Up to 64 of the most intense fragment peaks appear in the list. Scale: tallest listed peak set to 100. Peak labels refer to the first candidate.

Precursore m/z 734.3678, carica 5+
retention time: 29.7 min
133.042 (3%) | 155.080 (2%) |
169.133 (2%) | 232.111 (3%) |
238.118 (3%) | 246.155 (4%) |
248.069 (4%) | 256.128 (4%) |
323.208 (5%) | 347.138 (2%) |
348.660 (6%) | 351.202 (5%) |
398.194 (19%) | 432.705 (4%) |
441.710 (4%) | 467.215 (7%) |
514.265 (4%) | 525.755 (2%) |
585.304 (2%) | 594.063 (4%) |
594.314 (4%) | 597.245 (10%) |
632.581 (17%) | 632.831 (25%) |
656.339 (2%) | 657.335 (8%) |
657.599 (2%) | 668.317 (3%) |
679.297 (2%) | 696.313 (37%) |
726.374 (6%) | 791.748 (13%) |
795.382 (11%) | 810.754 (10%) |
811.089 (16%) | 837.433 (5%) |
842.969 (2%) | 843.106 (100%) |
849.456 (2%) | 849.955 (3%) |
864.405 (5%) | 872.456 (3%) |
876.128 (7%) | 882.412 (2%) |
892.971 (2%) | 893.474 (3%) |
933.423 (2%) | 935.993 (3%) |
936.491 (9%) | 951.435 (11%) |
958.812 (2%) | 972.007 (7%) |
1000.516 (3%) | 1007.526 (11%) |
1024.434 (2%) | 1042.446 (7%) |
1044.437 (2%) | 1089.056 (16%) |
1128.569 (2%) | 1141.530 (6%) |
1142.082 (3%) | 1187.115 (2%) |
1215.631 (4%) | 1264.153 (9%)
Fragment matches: 133.042 a1, 155.080 int. PG, 246.155 y2, 248.069 int. SC(cam), 347.138 int. VSC(cam), 351.202 int. VPGP, 514.265 int. PGPVY, 585.304 int. PGPVYA, 597.245 b7, 657.335 y6, 668.317 a8, 696.313 b8, 726.374 y20^3+, 791.748 y22^3+, 795.382 b9, 810.754 y23^3+, 811.089 y23^3+ isotope, 843.106 y24^3+, 849.456 y15^2+, 849.955 y15^2+ isotope, 864.405 b10-18, 872.456 y8, 876.128 y25^3+, 882.412 b10, 892.971 y16^2+, 893.474 y16^2+ isotope, 936.491 y17^2+, 972.007 y18^2+, 1000.516 y9, 1007.526 y19^2+, 1024.434 b11-18, 1042.446 b11, 1089.056 y20^2+, 1128.569 y10, 1187.115 y22^2+, 1215.631 y23^2+, 1264.153 y24^2+
Leading candidate: C(cam)PGGGPAVVSC(cam)VPGPVYAASSGQKKQQQSKPQGEAR
ID confidence: fairly high, 95%
Chemical formula: C154H251N49O51S2; Monoisotopic mass: 3666.7995 Da; Error: +0.8 ppm; Explained intensity: 69%; Species: Homo sapiens; Stretches of unproven order: C1-A7, P15-V16, G22-Q26, S29-K30, P31-E34, A35-R36

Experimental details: The sample was prepared from Homo sapiens. Sample details: strain: HAP1; material: cells; genotype: ADO knockout, transfected with JUNB-FLAG plasmid; health: chronic myelogenous leukemia derived cell line; treatment: non-targeting control siRNA; dose: 25 nM siRNA; medium: IMDM; extract: JUNB-FLAG immunoprecipitation (Flag-Trap), Arg-C digest. These are HCD spectra acquired on Orbitrap Eclipse.